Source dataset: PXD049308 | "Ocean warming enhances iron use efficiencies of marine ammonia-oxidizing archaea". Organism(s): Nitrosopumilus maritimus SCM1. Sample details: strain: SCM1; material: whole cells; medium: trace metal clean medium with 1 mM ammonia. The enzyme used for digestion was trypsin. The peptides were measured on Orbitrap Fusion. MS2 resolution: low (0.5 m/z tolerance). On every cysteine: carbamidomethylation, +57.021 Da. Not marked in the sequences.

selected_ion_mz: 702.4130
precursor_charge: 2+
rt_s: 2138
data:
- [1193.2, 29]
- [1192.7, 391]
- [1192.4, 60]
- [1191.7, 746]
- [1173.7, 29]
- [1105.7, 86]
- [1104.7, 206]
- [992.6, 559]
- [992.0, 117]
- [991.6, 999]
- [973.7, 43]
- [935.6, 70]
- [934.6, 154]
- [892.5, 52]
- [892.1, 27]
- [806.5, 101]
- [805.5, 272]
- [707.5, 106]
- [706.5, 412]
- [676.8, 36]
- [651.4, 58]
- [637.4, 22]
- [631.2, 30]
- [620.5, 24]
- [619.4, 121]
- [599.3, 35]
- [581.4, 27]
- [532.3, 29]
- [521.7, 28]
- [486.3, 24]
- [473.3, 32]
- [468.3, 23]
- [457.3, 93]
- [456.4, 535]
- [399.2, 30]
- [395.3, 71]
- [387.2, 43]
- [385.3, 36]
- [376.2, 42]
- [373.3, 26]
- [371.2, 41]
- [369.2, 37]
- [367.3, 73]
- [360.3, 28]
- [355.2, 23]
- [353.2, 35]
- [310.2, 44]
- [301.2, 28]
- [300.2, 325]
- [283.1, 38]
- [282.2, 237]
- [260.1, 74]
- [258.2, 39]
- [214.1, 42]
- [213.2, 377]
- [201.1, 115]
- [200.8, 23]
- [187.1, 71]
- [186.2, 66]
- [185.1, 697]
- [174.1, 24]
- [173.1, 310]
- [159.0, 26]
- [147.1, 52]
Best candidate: LVSIGEVSYPVLK
Probability: 0.99
Also possible: none
PTMs: none | Formula: C66H110N14O19 | Theoretical neutral mass: 1402.8072 Da | Error: +3.0 ppm | Organism: Nitrosopumilus maritimus | Residues the ladder does not order: L1-V2, P10-V11
Peak assignments: 147.1 (y1) | 185.1 (a2) | 213.2 (b2) | 260.1 (y2) | 282.2 (b3-H2O) | 300.2 (b3) | 385.3 (a4) | 395.3 (b4-H2O) | 456.4 (y4) | 457.3 (y4 isotope) | 581.4 (b6-H2O) | 599.3 (b6) | 619.4 (y5) | 620.5 (y5 isotope) | 706.5 (y6) | 707.5 (y6 isotope) | 805.5 (y7) | 806.5 (y7 isotope) | 934.6 (y8) | 935.6 (y8 isotope) | 991.6 (y9) | 1104.7 (y10) | 1105.7 (y10 isotope) | 1173.7 (y11-H2O) | 1191.7 (y11)